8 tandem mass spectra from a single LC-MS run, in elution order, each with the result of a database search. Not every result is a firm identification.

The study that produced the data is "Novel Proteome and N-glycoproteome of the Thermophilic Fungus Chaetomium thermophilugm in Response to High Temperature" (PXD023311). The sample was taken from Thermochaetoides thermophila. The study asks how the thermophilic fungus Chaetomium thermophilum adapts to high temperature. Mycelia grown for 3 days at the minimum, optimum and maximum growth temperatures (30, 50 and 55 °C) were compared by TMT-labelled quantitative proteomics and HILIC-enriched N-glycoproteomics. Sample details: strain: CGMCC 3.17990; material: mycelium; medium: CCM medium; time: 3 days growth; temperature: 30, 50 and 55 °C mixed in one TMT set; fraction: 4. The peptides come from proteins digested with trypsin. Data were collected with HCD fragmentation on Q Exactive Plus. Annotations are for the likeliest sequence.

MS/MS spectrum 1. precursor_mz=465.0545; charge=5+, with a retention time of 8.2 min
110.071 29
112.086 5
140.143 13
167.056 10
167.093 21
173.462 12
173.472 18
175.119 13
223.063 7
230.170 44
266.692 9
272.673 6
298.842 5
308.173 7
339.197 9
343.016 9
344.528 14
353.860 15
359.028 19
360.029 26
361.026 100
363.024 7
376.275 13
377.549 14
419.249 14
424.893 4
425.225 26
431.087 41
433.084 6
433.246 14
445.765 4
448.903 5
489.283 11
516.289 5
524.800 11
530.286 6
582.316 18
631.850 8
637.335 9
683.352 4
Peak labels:
m/z 376.275: y1 +K[TMT6plex]
m/z 266.692: y2²⁺ +R
m/z 445.765: y6²⁺
m/z 489.283: y7²⁺ +S
m/z 524.800: y8²⁺ +A
m/z 582.316: y9²⁺ +D
m/z 631.850: y10²⁺ +V
m/z 272.673: b3²⁺ +[TMT6plex]-GTR
m/z 433.246: b6²⁺ +PSH
m/z 530.286: b7²⁺ +H[Carbamidomethyl]
m/z 353.860: b7³⁺
m/z 637.335: b9²⁺ +VD
m/z 425.225: b9³⁺
m/z 448.903: b10³⁺ +A
m/z 516.289: y8-NH3²⁺
m/z 110.071: imm. H
m/z 112.086: imm. R-NH3
m/z 230.170: intact tag
Possible identities:
1. [TMT6plex]-GTRPSHH[Carbamidomethyl]VDASGSVDRK[TMT6plex]: 0.70
2. [TMT6plex]-GTRPSH[Carbamidomethyl]HVDASGSVDRK[TMT6plex]: 0.05
Localization is not certain.

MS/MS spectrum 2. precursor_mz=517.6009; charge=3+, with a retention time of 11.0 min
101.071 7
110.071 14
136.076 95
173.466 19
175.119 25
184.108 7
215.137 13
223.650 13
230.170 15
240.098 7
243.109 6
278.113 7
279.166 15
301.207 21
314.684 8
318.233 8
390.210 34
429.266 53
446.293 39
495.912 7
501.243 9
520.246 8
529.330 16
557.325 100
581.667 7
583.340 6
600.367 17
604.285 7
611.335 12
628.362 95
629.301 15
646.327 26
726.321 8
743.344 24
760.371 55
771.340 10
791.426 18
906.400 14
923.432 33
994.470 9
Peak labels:
m/z 175.119: y1 +R
m/z 390.210: y3 +SQ
m/z 646.327: y5 +QQ
m/z 760.371: y6 +N
m/z 923.432: y7 +Y
m/z 994.470: y8 +A
m/z 301.207: b1 +[TMT6plex]-A
m/z 429.266: b2 +Q
m/z 557.325: b3 +Q
m/z 628.362: b4 +A
m/z 791.426: b5 +Y
m/z 501.243: y4-NH3
m/z 629.301: y5-NH3
m/z 743.344: y6-NH3
m/z 906.400: y7-NH3
m/z 611.335: b4-NH3
m/z 529.330: a3
m/z 600.367: a4
m/z 243.109: int(NQ)
m/z 278.113: int(YN)
m/z 101.071: imm. Q
m/z 136.076: imm. Y
m/z 230.170: intact tag
Possible identities:
1. [TMT6plex]-AQQAYNQQSQR: 0.99

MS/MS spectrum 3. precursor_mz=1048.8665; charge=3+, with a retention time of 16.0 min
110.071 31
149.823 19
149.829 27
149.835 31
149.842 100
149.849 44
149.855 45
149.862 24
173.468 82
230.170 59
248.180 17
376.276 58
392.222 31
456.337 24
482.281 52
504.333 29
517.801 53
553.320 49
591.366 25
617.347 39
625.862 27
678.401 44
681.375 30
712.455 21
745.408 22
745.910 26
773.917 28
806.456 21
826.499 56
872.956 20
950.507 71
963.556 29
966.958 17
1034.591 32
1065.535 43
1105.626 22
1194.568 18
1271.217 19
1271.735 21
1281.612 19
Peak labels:
m/z 376.276: y1 +K[TMT6plex]
m/z 504.333: y3 +GA
m/z 591.366: y4 +S
m/z 678.401: y5 +S
m/z 806.456: y6 +Q
m/z 950.507: y8 +GS
m/z 1065.535: y9 +N[Deamidated]
m/z 1194.568: y10 +E
m/z 1281.612: y11 +S
m/z 456.337: b2 +[TMT6plex]-IL
m/z 712.455: b4 +QQ
m/z 826.499: b5 +N
m/z 963.556: b6 +H
m/z 482.281: b6²⁺
m/z 1034.591: b7 +A
m/z 517.801: b7²⁺
m/z 1105.626: b8 +A
m/z 553.320: b8²⁺
m/z 617.347: b9²⁺ +Q
m/z 681.375: b10²⁺ +Q
m/z 745.408: b11²⁺ +Q
m/z 773.917: b12²⁺ +G
m/z 872.956: b14-NH3²⁺
m/z 110.071: imm. H
m/z 230.170: intact tag
m/z 745.910: b11²⁺ 13C
Possible identities:
1. [TMT6plex]-ILQQNHAAQQQGQSTSEN[Deamidated]GSQSSGAK[TMT6plex] at M+1: 0.90

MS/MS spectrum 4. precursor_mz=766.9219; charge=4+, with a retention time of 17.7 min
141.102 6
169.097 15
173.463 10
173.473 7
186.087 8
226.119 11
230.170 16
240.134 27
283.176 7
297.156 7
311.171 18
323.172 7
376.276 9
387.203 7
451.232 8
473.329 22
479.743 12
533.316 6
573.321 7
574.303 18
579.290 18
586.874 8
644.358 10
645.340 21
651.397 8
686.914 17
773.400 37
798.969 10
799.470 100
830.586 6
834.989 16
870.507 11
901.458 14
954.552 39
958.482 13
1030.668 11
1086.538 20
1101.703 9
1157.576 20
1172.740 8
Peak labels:
m/z 376.276: y1 +K[TMT6plex]
m/z 473.329: y2 +P
m/z 830.586: y3 +K[TMT6plex]
m/z 1030.668: y5 +AE
m/z 1101.703: y6 +A
m/z 1172.740: y7 +A
m/z 586.874: y7²⁺
m/z 651.397: y8²⁺ +E
m/z 686.914: y9²⁺ +A
m/z 799.470: y11²⁺ +PQ
m/z 533.316: y11³⁺
m/z 834.989: y12²⁺ +A
m/z 870.507: y13²⁺ +A
m/z 954.552: y15²⁺ +PA
m/z 574.303: b3 +[TMT6plex]-SQ[Deamidated]Q
m/z 645.340: b4 +A
m/z 773.400: b5 +Q
m/z 901.458: b6 +Q
m/z 958.482: b7 +G
m/z 1086.538: b8 +Q
m/z 1157.576: b9 +A
m/z 141.102: int(AP-CO)
m/z 169.097: int(AP)
m/z 186.087: int(QG)
m/z 226.119: int(PQ)
m/z 240.134: int(APA)
m/z 297.156: int(QAP)
m/z 311.171: int(APAA)
m/z 230.170: intact tag
Possible identities:
1. [TMT6plex]-SQ[Deamidated]QAQQGQAPAAAPQAEAAAEK[TMT6plex]PK[TMT6plex]: 0.50
2. [TMT6plex]-SQQ[Deamidated]AQQGQAPAAAPQAEAAAEK[TMT6plex]PK[TMT6plex]: 0.45
Localization is not certain.

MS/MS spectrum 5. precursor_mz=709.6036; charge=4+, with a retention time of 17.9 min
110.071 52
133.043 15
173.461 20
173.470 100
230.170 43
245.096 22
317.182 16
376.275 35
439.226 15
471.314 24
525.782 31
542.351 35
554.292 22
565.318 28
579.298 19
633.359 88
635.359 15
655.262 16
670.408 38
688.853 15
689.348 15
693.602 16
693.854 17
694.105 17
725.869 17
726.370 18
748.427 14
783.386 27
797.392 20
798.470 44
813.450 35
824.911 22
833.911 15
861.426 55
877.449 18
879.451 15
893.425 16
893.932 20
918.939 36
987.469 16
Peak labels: no ion series assigned
Possible identities: unidentified

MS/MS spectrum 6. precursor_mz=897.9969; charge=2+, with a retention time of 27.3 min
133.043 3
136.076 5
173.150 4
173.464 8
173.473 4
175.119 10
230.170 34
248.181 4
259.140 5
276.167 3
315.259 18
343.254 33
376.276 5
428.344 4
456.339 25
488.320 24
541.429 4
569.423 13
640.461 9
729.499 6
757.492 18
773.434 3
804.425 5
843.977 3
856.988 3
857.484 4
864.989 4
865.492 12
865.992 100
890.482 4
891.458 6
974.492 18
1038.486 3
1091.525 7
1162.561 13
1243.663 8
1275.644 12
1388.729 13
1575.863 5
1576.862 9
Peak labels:
m/z 175.119: y1 +R
m/z 276.167: y2 +T
m/z 488.320: y4 +LV
m/z 804.425: y7 +NSD
m/z 891.458: y8 +S
m/z 1038.486: y9 +M[Oxidation]
m/z 343.254: b1 +[TMT6plex]-I
m/z 456.339: b2 +I
m/z 569.423: b3 +I
m/z 640.461: b4 +A
m/z 259.140: y2-NH3
m/z 974.492: y9-CH4SO
m/z 315.259: a1
m/z 428.344: a2
m/z 541.429: a3
m/z 230.170: intact tag
Possible identities:
1. [TMT6plex]-IIIANM[Oxidation]SNSDLVTR at M+3: 0.90
2. [TMT6plex]-IIIAN[Deamidated]M[Oxidation]SNSDLVTR at M+2: 0.05
The 1 Da shift has two readings: isotope or deamidation.

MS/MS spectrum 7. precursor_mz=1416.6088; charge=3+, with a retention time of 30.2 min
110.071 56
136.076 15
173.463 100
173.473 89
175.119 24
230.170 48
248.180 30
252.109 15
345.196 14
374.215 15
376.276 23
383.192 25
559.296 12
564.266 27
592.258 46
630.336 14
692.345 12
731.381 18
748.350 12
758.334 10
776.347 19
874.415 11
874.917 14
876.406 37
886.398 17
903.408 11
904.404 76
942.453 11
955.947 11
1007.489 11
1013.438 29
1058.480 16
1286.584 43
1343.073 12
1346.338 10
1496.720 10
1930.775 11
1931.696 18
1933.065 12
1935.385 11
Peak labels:
m/z 175.119: y1 +R
m/z 374.215: y3 +QA
m/z 559.296: y5 +GQ
m/z 630.336: y6 +A
m/z 731.381: y7 +T
m/z 1007.489: y9 +EF
m/z 345.196: b1 +[TMT6plex]-D
m/z 592.258: b3 +SC[Carbamidomethyl]
m/z 776.347: b5 +PS
m/z 904.404: b6 +Q
m/z 1058.480: b8 +PG
m/z 1286.584: b10 +LD
m/z 1496.720: b12 +PI
m/z 874.415: b14²⁺ +HN
m/z 955.947: b15²⁺ +Y
m/z 758.334: b5-H2O
m/z 886.398: b6-H2O
m/z 564.266: a3
m/z 748.350: a5
m/z 876.406: a6
m/z 252.109: int(HN)
m/z 383.192: int(PGLD)
m/z 110.071: imm. H
m/z 136.076: imm. Y
m/z 230.170: intact tag
m/z 874.917: b14²⁺ 13C
Possible identities:
1. [TMT6plex]-DSC[Carbamidomethyl]PSQPGLDPIHNYM[Oxidation]DYSYDSC[Carbamidomethyl]YEEFTAGQQAR at M+1: 0.90

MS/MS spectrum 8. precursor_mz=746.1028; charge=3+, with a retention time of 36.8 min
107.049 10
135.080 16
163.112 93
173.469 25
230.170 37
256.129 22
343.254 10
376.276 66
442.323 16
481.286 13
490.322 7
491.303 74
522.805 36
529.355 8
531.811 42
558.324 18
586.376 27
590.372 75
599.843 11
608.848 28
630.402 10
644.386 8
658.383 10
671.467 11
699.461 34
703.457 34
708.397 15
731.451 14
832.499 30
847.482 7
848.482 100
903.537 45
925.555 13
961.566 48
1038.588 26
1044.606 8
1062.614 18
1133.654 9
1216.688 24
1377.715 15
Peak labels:
m/z 376.276: y1 +K[TMT6plex]
m/z 491.303: y2 +D
m/z 590.372: y3 +V
m/z 703.457: y4 +L
m/z 832.499: y5 +E
m/z 903.537: y6 +A
m/z 442.323: b2 +[TMT6plex]-VL
m/z 529.355: b3 +S
m/z 630.402: b4 +T
m/z 731.451: b5 +T
m/z 230.170: intact tag
Possible identities:
1. [TMT6plex]-VLSTTN[Deamidated]LTATVAELVDK[TMT6plex] at M+2: 0.80
2. [TMT6plex]-VLSTTNLTATVAELVDK[TMT6plex] at M+3: 0.10
The 1 Da shift has two readings: isotope or deamidation.